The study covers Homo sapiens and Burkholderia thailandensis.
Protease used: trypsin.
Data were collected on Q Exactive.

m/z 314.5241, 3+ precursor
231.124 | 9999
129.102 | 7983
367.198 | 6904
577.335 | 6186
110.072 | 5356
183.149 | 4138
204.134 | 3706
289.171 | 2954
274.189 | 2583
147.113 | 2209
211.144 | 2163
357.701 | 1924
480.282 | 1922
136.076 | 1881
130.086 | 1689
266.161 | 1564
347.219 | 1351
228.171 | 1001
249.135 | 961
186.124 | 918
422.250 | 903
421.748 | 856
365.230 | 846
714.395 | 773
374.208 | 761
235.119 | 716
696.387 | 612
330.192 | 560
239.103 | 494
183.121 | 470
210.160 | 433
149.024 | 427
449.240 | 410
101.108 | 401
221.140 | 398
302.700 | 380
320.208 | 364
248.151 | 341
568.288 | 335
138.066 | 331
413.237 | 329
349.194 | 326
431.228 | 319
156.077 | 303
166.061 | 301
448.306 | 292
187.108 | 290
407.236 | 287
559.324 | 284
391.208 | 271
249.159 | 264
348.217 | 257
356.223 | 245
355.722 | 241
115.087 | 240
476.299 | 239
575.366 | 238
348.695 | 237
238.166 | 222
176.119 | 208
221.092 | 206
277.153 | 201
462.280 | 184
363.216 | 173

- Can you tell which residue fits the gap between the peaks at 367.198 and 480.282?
  Gap: 113.084 | Match: leucine or isoleucine (L/I) | Residue mass: 113.084

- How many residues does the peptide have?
  The peptide has 8 residues.

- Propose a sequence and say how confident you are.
  VKHPIYGK
Probability correct: 99%

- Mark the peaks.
  y1+ = 147.113 | y2+ = 204.134 | y3+ = 367.198 | y4+ = 480.282 | y5+ = 577.335 | y5++ = 289.171 | y6+ = 714.395 | y6++ = 357.701 | y7++ = 421.748 | b2+ = 228.171 | b3+ = 365.230 | b3++ = 183.121 | b4+ = 462.280 | b5+ = 575.366 | y1-H2O+ = 129.102 | y1-NH3+ = 130.086 | y2-H2O+ = 186.124 | y2-NH3+ = 187.108 | y7-NH3++ = 413.237 | b2-H2O+ = 210.160 | b2-NH3+ = 211.144 | b3-H2O+ = 347.219 | internal-YG = 221.092 | internal-HP = 235.119 | internal-KH-CO = 238.166 | internal-IY-CO = 249.159 | internal-KH = 266.161 | internal-IY = 277.153 | internal-KHP = 363.216 | internal-PIY = 374.208 | internal-PIYG = 431.228 | internal-KHPI = 476.299 | immonium K = 101.108 | immonium H = 110.072 | immonium Y = 136.076 | y7++ 13C = 422.250

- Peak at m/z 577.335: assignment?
  You are looking at y5+ at m/z 577.335, which corresponds to the last 5 residues (PIYGK), charge 1+.